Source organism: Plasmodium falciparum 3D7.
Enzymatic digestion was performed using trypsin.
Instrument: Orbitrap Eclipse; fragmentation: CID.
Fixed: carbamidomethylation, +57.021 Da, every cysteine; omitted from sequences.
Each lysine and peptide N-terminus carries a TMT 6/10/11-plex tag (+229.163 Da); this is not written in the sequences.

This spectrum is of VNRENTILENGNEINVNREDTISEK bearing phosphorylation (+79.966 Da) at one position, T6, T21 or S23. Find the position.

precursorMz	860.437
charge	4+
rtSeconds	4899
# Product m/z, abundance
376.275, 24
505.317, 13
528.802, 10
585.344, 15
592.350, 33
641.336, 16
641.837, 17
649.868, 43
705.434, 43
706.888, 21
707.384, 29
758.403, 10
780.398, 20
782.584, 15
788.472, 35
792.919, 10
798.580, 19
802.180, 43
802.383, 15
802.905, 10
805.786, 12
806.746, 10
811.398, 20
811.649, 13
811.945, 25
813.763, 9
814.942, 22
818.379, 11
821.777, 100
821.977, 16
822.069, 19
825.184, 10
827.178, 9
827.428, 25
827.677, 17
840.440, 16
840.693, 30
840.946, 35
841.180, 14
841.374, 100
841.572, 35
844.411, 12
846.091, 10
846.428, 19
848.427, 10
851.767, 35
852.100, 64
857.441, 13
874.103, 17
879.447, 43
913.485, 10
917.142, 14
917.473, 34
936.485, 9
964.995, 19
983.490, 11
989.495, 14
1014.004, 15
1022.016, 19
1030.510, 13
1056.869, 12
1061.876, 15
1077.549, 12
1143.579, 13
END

Agreement with y3+ at 592.350 and y4+ at 705.434 is found for T21 but not for S23. Supporting ion data: b9++ at 649.868, b10++ at 706.888 and b20+++ at 851.767. Fit: T21, not T6. The peptide is VNRENTILENGNEINVNREDT(ph)ISEK; the site is T21.

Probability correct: 95%
Peak annotations: 376.275 y1+; 505.317 y2+; 528.802 b7++; 585.344 b8++; 592.350 y3+; 649.868 b9++; 705.434 y4+; 706.888 b10++; 707.384 b10++ 13C; 758.403 y11-H3PO4++; 788.472 y5-H3PO4+; 814.942 y12-H3PO4++; 848.427 b13-NH3++; 851.767 b20+++; 852.100 b20+++ 13C; 913.485 b14++; 936.485 y14-H3PO4++; 964.995 y15-H3PO4++; 1022.016 y16-H3PO4++